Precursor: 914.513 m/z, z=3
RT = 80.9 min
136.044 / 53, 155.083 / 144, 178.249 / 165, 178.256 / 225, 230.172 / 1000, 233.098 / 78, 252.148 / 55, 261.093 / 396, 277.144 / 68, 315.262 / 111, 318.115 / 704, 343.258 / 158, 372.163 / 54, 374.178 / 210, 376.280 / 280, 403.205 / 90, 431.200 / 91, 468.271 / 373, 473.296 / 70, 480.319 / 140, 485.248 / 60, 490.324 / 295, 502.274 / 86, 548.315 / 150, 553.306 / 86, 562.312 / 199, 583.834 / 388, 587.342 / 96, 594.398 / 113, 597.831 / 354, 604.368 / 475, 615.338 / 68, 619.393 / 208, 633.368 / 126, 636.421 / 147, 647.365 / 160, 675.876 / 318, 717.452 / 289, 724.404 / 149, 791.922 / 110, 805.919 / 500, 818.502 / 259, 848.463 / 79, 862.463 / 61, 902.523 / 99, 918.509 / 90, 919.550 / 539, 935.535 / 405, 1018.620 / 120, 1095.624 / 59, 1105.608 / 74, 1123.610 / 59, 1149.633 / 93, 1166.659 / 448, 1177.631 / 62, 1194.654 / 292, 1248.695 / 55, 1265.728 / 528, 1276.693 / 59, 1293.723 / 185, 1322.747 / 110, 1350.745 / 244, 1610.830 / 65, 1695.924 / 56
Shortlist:
#1 (tmt)-IHRPSDTSAVGP(ox)M(ox)LVTTLNNK(tmt) (very likely, 90%)
Theoretical neutral mass: 2740.4947 Da; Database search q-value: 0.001; Protein match: Urocanate reductase (Dhaf_4309, B8FUP4); Location: 161-181; Species: Desulfitobacterium hafniense; Measured neutral mass: 2740.517 Da; Order not fixed by the main ion series: P4-D6, T7-S8, P12-M13
Fragment matches:
230.172,whole tag
233.098,internal P(ox)M(ox)-CO
261.093,internal P(ox)M(ox)
315.262,a1+
318.115,internal GP(ox)M(ox)
343.258,b1+
374.178,internal P(ox)M(ox)L
376.280,y1+
431.200,internal GP(ox)M(ox)L
468.271,b6++
473.296,y2-NH3+
480.319,b2+
490.324,y2+
553.306,b8-H2O++
562.312,b8++
587.342,y3-NH3+
597.831,b9++
604.368,y3+
619.393,b3-NH3+
636.421,b3+
647.365,b10++
675.876,b11++
717.452,y4+
805.919,b13++
818.502,y5+
862.463,b14++
902.523,y6-NH3+
918.509,b6-NH3+
919.550,y6+
935.535,b6+
1018.620,y7+
1095.624,a8+
1105.608,b8-H2O+
1123.610,b8+
1166.659,a9+
1177.631,b9-NH3+
1194.654,b9+
1265.728,a10+
1276.693,b10-NH3+
1293.723,b10+
1322.747,a11+
1350.745,b11+
1610.830,b13+

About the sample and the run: Organism: Desulfitobacterium hafniense DCB-2. Sample conditions: strain: DCB-2; material: cells; extract: OFF-Gel peptide fraction; fraction: 12. Digestion: trypsin. Fragment spectra were generated by HCD and measured on Orbitrap Fusion Lumos.